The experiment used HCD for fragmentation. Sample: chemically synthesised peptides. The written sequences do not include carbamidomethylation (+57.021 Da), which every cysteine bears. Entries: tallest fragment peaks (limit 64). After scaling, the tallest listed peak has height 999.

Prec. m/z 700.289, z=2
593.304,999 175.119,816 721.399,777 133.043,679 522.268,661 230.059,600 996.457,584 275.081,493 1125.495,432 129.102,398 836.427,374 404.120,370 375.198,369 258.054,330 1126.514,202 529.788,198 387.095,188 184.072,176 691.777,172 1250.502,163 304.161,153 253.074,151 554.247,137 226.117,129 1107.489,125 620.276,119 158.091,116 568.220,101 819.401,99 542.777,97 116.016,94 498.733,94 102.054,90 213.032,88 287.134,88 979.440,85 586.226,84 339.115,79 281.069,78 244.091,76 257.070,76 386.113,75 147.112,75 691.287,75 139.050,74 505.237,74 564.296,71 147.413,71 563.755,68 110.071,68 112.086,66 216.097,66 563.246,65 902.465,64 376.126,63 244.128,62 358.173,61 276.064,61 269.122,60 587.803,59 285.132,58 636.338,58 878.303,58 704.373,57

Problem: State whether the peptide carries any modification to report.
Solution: Modifications to report: none.

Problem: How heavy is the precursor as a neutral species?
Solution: Computed: 1398.563 Da. Method: (m/z − 1.00728) × 2.

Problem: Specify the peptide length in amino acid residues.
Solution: 11 residues in total.

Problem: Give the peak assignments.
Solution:
y1 175.119
y2 304.161
y3 375.198
y4 522.268
y5 593.304
y6 721.399
y7 836.427
y8 996.457
y8^2+ 498.733
y9 1125.495
y10^2+ 620.276
b2 275.081
b3 404.120
y1-NH3 158.091
y2-NH3 287.134
y3-NH3 358.173
y4-NH3 505.237
y6-NH3 704.373
y7-NH3 819.401
y9-H2O 1107.489
y9-H2O^2+ 554.247
b2-H2O 257.070
b2-NH3 258.054
b3-H2O 386.113
b3-NH3 387.095
a1 133.043
a3 376.126
parent-H2O^2+ 691.287
parent-NH3^2+ 691.777
NE-CO internal 216.097
NE internal 244.091
DK internal 244.128
CD internal 276.064
immonium E 102.054
immonium R-NH3 112.086

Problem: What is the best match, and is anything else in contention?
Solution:
* CNECDKAFAER: 0.99

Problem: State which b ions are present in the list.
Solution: b2 and b3.

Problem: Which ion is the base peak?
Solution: m/z 593.304 corresponds to y5, i.e. the last 5 residues (AFAER), charge 1+.